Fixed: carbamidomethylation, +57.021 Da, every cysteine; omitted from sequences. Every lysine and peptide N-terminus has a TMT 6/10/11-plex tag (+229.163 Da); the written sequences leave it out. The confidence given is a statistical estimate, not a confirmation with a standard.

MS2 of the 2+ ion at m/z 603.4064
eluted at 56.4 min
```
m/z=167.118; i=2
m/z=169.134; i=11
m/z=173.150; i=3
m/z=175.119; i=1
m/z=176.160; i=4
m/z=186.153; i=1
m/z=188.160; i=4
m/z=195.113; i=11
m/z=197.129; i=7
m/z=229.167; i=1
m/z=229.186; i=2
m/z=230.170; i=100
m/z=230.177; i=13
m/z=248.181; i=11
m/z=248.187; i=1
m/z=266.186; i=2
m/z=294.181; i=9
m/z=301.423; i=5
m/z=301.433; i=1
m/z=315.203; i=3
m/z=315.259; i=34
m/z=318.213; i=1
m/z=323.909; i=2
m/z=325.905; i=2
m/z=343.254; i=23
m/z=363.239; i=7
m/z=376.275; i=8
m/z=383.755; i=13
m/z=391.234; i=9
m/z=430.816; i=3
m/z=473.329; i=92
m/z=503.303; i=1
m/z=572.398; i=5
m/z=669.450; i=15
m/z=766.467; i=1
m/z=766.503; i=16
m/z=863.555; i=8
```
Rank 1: IPPPVPK - 99%
PTMs: only the fixed ones
Formula: C53[13C]8H102N10[15N]2O12
Calculated monoisotopic mass: 1204.7949 Da
Error: +2.8 ppm
Measured neutral mass: 1204.798 Da
Stretches of unproven order: none
Peak annotations:
```
m/z=167.118; i=2; ann=internal PP-CO
m/z=169.134; i=11; ann=internal PV-CO
m/z=173.150; i=3; ann=none
m/z=175.119; i=1; ann=none
m/z=176.160; i=4; ann=none
m/z=186.153; i=1; ann=none
m/z=188.160; i=4; ann=none
m/z=195.113; i=11; ann=internal PP
m/z=197.129; i=7; ann=internal PV
m/z=229.167; i=1; ann=none
m/z=229.186; i=2; ann=none
m/z=230.170; i=100; ann=intact tag
m/z=230.177; i=13; ann=none
m/z=248.181; i=11; ann=none
m/z=248.187; i=1; ann=none
m/z=266.186; i=2; ann=none
m/z=294.181; i=9; ann=internal PPV
m/z=301.423; i=5; ann=none
m/z=301.433; i=1; ann=none
m/z=315.203; i=3; ann=none
m/z=315.259; i=34; ann=a1
m/z=318.213; i=1; ann=none
m/z=323.909; i=2; ann=none
m/z=325.905; i=2; ann=none
m/z=343.254; i=23; ann=b1
m/z=363.239; i=7; ann=none
m/z=376.275; i=8; ann=y1
m/z=383.755; i=13; ann=y5++
m/z=391.234; i=9; ann=internal PPPV
m/z=430.816; i=3; ann=none
m/z=473.329; i=92; ann=y2
m/z=503.303; i=1; ann=none
m/z=572.398; i=5; ann=y3
m/z=669.450; i=15; ann=y4
m/z=766.467; i=1; ann=none
m/z=766.503; i=16; ann=y5
m/z=863.555; i=8; ann=y6
```

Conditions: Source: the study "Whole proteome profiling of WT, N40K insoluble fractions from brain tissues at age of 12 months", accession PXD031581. Species: Mus musculus. Hippocampus extracted with RIPA; insoluble pellet in 8 M urea/2% SDS, in-gel digestion, TMT labeling, basic pH RP-HPLC into 80 fractions, 2.5 h C18 nanoLC gradient, Q Exactive HF data-dependent MS/MS. The sample: run type: fraction series; material: hippocampus; time: 12 months of age; extract: RIPA-insoluble fraction (8 M urea, 2% SDS); tmt mix: wild type and N40K transgenic; fraction: 25. Protein cleavage by trypsin. Acquired on Q Exactive HF with HCD.